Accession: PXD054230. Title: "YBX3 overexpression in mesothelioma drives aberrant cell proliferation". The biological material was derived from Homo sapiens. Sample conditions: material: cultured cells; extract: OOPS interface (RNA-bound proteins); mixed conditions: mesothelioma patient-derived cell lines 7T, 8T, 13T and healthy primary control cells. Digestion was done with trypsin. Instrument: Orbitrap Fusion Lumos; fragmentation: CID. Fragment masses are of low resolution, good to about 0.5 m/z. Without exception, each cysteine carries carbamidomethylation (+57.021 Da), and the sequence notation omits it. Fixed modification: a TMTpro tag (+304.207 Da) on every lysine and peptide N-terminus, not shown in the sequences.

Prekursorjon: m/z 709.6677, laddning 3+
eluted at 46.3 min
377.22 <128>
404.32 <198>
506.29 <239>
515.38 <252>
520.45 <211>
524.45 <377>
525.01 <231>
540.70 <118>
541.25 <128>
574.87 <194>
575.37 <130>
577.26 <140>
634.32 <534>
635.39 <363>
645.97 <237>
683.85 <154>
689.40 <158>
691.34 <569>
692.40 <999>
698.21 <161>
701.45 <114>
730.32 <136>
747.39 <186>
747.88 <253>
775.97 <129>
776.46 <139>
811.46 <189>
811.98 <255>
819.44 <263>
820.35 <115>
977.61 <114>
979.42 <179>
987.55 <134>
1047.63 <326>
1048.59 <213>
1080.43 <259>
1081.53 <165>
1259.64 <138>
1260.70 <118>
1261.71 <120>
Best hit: VSSEPSGVTCGAGGAEDSR (almost certain)
Formula: C78[13C]7H140N24[15N]2O35S
Calculated mass: 2125.9871 Da
Mass error: -2.7 ppm
Matched intensity: 53%
Backbone bonds with an ion: 9 of 18
From protein: Thioredoxin domain-containing protein 15 (TXNDC15, Q96J42)
Position in protein: 105-123
Species: Homo sapiens
Measured neutral mass: 2125.981 Da
Annotated peaks:
377.22  y3
506.29  y4
577.26  y5
634.32  y6
691.34  y7
819.44  y9
979.42  y10
1080.43  y11
540.70  y11^2
404.32  b1
1047.63  b8
524.45  b8^2
574.87  b9^2
747.39  b13^2
811.46  b15^2
689.40  b4-18
645.97  b10-18^2
820.35  y9 13C
1048.59  b8 13C
1081.53  y11 13C